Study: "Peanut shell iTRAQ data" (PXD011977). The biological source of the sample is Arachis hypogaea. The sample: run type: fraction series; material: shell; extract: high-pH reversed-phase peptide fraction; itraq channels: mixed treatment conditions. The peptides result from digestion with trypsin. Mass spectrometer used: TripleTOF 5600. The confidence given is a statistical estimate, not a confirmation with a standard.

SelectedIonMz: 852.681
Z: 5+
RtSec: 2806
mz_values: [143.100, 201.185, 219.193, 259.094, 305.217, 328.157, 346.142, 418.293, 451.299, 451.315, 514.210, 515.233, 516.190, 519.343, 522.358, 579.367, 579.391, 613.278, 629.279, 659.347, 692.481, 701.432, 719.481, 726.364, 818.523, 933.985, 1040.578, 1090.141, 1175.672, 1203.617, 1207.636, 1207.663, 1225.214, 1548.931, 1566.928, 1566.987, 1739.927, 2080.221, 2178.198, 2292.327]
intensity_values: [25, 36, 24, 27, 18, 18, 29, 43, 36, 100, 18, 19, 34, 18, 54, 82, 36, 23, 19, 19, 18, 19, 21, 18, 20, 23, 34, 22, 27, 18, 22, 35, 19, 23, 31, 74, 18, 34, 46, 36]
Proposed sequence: [+304.2054]-ITLSVTQSK[+304.2054]PETGEVIGVFESIQPSDTDLGAK[+304.2054]
Probability: 0.90
Molecular formula: C167[13C]21H312N45[15N]3O62
Theoretical neutral mass: 4258.3352 Da
Explained intensity: 52%
Neutral mass: 4258.369 Da
Residues whose order the peaks leave open: L3-V5, T6-K9, P10-E14, G17-Q23, P24-L29
Fragment matches:
451.32 → y1
522.36 → y2
579.37 → y3
1207.64 → y9
418.29 → b1
519.34 → b2
818.52 → b5
1566.99 → b9
1040.58 → b14++
1090.14 → b15++
2292.33 → b16
659.35 → y10-H2O++
701.43 → b4-H2O
1548.93 → b9-H2O
514.21 → internal PETGE
516.19 → internal PSDTD
613.28 → internal PETGEV